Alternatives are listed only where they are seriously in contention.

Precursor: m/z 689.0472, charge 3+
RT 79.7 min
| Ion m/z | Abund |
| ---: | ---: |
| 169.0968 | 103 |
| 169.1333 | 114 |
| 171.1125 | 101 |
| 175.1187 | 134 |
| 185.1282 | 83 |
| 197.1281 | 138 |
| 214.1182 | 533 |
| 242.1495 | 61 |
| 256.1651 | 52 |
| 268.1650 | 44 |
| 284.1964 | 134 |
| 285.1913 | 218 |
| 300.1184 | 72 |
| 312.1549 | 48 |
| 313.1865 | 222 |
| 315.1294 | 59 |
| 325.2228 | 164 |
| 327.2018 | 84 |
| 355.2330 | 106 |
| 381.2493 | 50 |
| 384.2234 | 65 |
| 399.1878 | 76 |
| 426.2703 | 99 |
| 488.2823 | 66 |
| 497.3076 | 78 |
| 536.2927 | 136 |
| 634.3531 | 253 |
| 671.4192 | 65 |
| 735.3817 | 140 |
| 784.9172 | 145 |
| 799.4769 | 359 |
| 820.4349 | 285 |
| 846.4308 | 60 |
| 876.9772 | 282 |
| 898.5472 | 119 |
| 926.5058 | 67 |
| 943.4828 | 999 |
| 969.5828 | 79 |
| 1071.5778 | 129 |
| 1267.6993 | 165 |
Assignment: AAAVLAVSDPVKPGTAEAIER
How sure: 99%
Other candidates: none
Modified residues: none | Intensity explained: 84% | Cleavages seen: 11 of 20 | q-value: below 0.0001 | From protein: Copper-translocating P-type ATPase (SPO0794, Q5LVA8) | Location: 616-636 | Precursor neutral mass: 2064.120 Da | Order not fixed by the main ion series: S8-D9, P10-V11, G14-E17, A18-E20
Interpreted peaks: 169.1333 = internal-PV-CO; 171.1125 = internal-AV; 175.1187 = y(1); 185.1282 = internal-LA; 197.1281 = internal-PV; 214.1182 = b(3); 242.1495 = internal-AAV; 284.1964 = internal-AVL; 285.1913 = a(4); 300.1184 = internal-SDP; 312.1549 = internal-DPV; 313.1865 = b(4); 325.2228 = internal-PVK; 355.2330 = internal-AAVL; 384.2234 = internal-KPGT; 399.1878 = internal-VSDP; 426.2703 = b(5); 488.2823 = y(4); 497.3076 = b(6); 536.2927 = y(10) 2+; 634.3531 = y(12) 2+; 735.3817 = y(14) 2+; 784.9172 = y(15) 2+; 820.4349 = y(16) 2+; 846.4308 = y(8); 876.9772 = y(17) 2+; 926.5058 = y(18) 2+; 943.4828 = y(9); 1071.5778 = y(10); 1267.6993 = y(12)
Looks chimeric with: YGGEAVGAGNILVR/2 at m/z 688.37, with 671.4192 = y(6); 799.4769 = y(8); 898.5472 = y(9); 969.5828 = y(10)

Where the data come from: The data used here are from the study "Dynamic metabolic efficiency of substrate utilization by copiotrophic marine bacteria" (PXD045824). Species listed for the study: Alteromonas macleodii and Ruegeria pomeroyi DSS-3. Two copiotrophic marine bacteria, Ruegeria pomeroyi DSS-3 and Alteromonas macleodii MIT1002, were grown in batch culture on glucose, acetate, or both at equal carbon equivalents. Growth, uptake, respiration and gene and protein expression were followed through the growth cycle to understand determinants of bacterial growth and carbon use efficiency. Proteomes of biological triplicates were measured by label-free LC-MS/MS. Experimental condition: strain: DSS-3; material: cells; medium: acetate. The digesting enzyme was trypsin. Acquisition was done on Orbitrap Fusion.